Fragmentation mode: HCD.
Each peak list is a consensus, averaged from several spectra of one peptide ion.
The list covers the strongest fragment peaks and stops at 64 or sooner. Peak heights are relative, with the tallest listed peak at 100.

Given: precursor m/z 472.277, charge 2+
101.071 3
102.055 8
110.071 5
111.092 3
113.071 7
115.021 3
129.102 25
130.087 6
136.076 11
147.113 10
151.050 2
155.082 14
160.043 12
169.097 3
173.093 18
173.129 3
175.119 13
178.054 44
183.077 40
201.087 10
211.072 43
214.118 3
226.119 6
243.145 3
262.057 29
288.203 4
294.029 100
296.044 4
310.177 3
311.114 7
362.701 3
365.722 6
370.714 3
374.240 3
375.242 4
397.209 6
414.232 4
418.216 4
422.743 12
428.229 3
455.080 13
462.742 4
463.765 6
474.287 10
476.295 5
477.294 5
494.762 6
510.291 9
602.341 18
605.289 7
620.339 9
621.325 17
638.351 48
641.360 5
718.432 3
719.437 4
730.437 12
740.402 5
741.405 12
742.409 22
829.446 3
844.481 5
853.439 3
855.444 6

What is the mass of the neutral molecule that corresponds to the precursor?
The calculation (m/z − 1.00728) × 2 returns 942.539 Da.

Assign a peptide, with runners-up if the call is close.
VNKQWLR
Probability correct: 0.99

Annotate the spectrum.
Imm-Q 101.071 | y1 175.119 | b2 214.118 | y2 288.203 | y5²⁺ 365.722 | y6-NH3²⁺ 414.232 | y6²⁺ 422.743 | p-NH3²⁺ 463.765 | y3 474.287 | y4 602.341 | y5 730.437 | y6 844.481

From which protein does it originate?
Tol-Pal system protein TolB (tolB, P0A855), residues 136 to 142.

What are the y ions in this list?
y1, y2, y3, y4, y5 and y6.

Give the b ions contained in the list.
b2.

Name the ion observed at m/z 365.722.
For m/z 365.722, the assignment is y5²⁺: the last 5 residues (KQWLR), charge 2+.